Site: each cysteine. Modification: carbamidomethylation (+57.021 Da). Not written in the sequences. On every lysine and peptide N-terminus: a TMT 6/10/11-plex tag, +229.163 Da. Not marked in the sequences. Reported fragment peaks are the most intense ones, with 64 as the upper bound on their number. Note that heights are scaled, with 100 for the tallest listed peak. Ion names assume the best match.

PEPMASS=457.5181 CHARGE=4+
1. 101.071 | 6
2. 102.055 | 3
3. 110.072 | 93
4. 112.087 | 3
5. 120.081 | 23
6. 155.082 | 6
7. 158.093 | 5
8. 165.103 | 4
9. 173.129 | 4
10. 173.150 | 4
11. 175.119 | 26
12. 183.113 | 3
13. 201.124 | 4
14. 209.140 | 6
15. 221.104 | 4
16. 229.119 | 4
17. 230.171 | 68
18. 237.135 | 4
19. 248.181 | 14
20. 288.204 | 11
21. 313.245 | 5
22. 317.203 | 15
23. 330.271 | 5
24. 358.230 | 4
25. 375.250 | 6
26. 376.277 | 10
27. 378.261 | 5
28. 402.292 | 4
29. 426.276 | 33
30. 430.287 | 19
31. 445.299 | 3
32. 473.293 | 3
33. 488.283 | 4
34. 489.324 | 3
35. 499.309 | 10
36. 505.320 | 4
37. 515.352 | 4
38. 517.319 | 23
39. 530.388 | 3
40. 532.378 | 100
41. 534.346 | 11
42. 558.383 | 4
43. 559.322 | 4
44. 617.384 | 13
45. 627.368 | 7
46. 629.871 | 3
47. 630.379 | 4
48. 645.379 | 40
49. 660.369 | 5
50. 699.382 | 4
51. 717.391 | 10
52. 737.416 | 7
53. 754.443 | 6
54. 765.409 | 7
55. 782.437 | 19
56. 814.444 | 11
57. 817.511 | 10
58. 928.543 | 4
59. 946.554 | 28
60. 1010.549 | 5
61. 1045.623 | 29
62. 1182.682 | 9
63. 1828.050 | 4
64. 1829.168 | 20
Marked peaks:
mz,ion
101.071,imm Q
102.055,imm E
110.072,imm H
112.087,imm R-NH3
158.093,y1-NH3
173.129,int LS-CO
175.119,y1
183.113,int LS-H2O
201.124,int LS
209.140,int HV-CO
229.119,int VE
230.171,whole tag
237.135,int HV
317.203,b1
402.292,a2
430.287,b2
445.299,int DK-CO
473.293,int DK
489.324,a3
499.309,b3-H2O
515.352,y2-NH3
517.319,b3
532.378,y2
617.384,a4
627.368,b4-H2O
630.379,y3-NH3
645.379,b4
754.443,a5
765.409,b5-NH3
782.437,b5
817.511,y5
928.543,y6-H2O
946.554,y6
1010.549,b7
1045.623,y7
1182.682,y8
Suggested sequence: SLSQHVEAVDKR
Reliability: confident
Modified residues: only the fixed ones
Chemical formula: C73[13C]8H137N21[15N]2O24
Calculated monoisotopic mass: 1826.0416 Da
Bonds covered: 9 of 11
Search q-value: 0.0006
Taxon: Homo sapiens
Observed mass: 1826.043 Da

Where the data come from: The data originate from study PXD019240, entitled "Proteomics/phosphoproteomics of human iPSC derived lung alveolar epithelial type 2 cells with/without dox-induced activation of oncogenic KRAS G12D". Organism(s): Homo sapiens. Sample conditions: strain: iPSC line with NKX2-1 GFP and SFTPC tdTomato reporters; material: iPSC-derived alveolar epithelial type 2 cells; genotype: doxycycline-inducible KRAS G12D in AAVS1; extract: whole proteome; tmt mix: doxycycline vs vehicle. Digestion protease: trypsin. Acquisition instrument: Q Exactive HF-X. These are deconvoluted peaks, so an ion of higher charge, the precursor included, can appear at its 1+ m/z.